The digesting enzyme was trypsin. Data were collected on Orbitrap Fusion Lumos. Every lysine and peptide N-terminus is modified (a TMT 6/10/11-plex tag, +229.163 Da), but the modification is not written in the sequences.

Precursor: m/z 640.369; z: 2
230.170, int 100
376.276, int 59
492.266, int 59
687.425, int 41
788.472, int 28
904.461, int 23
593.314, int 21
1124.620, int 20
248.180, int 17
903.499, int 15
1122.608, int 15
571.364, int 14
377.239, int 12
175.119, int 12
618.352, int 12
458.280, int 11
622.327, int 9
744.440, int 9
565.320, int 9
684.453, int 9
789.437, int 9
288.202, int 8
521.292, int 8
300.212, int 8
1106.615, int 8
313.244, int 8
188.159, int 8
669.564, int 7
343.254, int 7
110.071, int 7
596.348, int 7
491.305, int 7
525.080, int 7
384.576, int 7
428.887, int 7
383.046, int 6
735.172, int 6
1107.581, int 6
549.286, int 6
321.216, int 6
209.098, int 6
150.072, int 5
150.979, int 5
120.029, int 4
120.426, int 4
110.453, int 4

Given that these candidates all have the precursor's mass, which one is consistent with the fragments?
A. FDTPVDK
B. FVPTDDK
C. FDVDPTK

It is A, FDTPVDK. The counts of b and y ions that match are 10 for A, 6 for B and 6 for C.

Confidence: 98%
Fragment ions: y1 376.276, y2 491.305, y4 687.425, y5 788.472, y6 903.499, b1 377.239, b2 492.266, b3 593.314, b5 789.437, b6 904.461, a3 565.320, tag ion 230.170